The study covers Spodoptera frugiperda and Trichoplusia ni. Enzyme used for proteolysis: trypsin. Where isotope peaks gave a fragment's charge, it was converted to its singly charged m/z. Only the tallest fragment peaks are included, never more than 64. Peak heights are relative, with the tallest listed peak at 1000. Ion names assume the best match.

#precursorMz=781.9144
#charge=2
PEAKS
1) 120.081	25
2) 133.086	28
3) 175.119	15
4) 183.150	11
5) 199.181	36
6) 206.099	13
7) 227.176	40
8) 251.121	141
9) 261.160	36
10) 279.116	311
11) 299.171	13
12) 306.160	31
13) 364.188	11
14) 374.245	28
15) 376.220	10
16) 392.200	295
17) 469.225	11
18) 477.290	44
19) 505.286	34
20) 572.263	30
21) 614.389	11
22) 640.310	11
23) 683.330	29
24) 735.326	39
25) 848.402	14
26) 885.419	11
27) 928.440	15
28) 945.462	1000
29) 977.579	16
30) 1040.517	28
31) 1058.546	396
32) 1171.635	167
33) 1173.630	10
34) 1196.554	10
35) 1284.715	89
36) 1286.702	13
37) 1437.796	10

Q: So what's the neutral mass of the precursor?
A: The value is 1561.814 Da, the product of (m/z − 1.00728) and 2.

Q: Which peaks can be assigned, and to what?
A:
mz,ion
175.12,y1 +R
306.16,y2 +M
572.26,y4 +HE
735.33,y5 +Y
848.40,y6 +L
945.46,y7 +P
1058.55,y8 +L
1171.64,y9 +I
1284.72,y10 +L
279.12,b2 +MF
392.20,b3 +L
505.29,b4 +I
928.44,y7-NH3
251.12,a2
477.29,a4
199.18,internal LI-CO
227.18,internal LI
261.16,internal FL
374.25,internal FLI
640.31,internal PLYHE
120.08,imm. F

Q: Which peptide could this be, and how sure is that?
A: MFLILPLYHEMR (prob. 99%)

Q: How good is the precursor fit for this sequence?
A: The computed m/z is 781.9147; the error is therefore -0.4 ppm.

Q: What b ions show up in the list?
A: b2, b3 and b4.

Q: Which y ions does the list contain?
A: y1, y2, y4, y5, y6, y7, y8, y9 and y10.

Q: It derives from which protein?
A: Probable E3 ubiquitin-protein ligase HERC3 isoform X1 (LOC118268157, A0A9R0EBV1, Spodoptera frugiperda), residues 526 to 537 (shared; other genes: 2).